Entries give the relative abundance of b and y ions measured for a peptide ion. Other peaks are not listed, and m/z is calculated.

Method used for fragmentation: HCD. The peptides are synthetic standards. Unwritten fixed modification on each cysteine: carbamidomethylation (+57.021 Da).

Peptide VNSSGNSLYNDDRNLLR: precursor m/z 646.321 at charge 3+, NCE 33
(175.119 13) y1
(214.119 21) b2
(288.203 2) y2
(301.151 4) b3
(336.219 6) y5²⁺
(393.733 13) y6²⁺
(401.287 1) y3
(451.246 1) y7²⁺
(508.268 4) y8²⁺
(515.330 3) y4
(589.799 16) y9²⁺
(646.341 15) y10²⁺
(671.431 8) y5
(689.857 22) y11²⁺
(746.879 14) y12²⁺
(775.390 48) y13²⁺
(786.458 6) y6
(818.906 37) y14²⁺
(862.422 100) y15²⁺
(919.443 38) y16²⁺

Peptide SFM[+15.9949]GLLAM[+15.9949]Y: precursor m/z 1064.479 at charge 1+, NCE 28
(182.081 1) y1
(235.108 2) b2
(329.117 52) y2
(382.143 16) b3
(400.154 31) y3
(439.165 50) b4
(513.238 43) y4
(552.249 100) b5
(626.322 8) y5
(665.333 60) b6
(683.343 16) y6
(736.370 59) b7
(830.379 17) y7
(883.405 25) b8

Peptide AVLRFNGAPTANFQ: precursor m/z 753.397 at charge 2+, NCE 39
(147.076 100) y1
(171.113 23) b2
(284.197 3) b3
(294.145 48) y2
(379.719 2) b7²⁺
(415.238 2) b8²⁺
(440.298 18) b4
(514.288 2) b10²⁺
(587.366 3) b5
(677.325 6) y6
(701.409 9) b6
(758.431 27) b7
(829.468 76) b8
(926.521 2) b9
(1027.568 10) b10
(1098.605 9) b11
(1212.648 22) b12

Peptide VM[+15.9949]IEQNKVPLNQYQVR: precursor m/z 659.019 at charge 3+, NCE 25
(175.119 2) y1
(247.111 33) b2
(360.195 9) b3
(402.246 2) y3
(404.209 2) y6²⁺
(430.221 11) b7²⁺
(479.755 13) b8²⁺
(489.238 6) b4
(509.277 52) y8²⁺
(528.281 6) b9²⁺
(558.812 2) y9²⁺
(565.309 11) y4
(584.823 2) b10²⁺
(617.296 1) b5
(622.859 2) y10²⁺
(641.845 2) b11²⁺
(679.881 8) y11²⁺
(693.368 8) y5
(705.874 2) b12²⁺
(731.339 4) b6
(743.910 15) y12²⁺
(807.411 16) y6
(808.431 36) y13²⁺
(859.434 10) b7
(864.973 100) y14²⁺
(920.495 4) y7
(938.491 7) y15²⁺
(958.503 23) b8
(1017.548 57) y8
(1116.616 4) y9
(1168.639 1) b10

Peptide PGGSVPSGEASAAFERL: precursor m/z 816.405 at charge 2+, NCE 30
(155.081 4) b2
(212.103 15) b3
(288.203 2) y2
(299.135 29) b4
(398.203 18) b5
(417.246 1) y3
(564.314 2) y4
(617.807 9) y12²⁺
(635.351 2) y5
(667.341 1) y13²⁺
(706.388 2) y6
(750.857 1) b16²⁺
(793.420 3) y7
(864.457 6) y8
(993.500 2) y9
(1050.521 5) y10
(1137.553 7) y11
(1234.606 100) y12
(1333.675 3) y13
(1477.728 2) y15
(1534.750 2) y16

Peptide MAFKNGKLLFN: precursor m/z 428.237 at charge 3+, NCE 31
(133.061 100) y1
(203.085 26) b2
(280.129 22) y2
(467.279 12) y8²⁺
(502.292 11) b9²⁺
(540.814 9) y9²⁺
(576.332 17) y10²⁺
(691.414 10) y6
(805.457 14) y7
(933.552 7) y8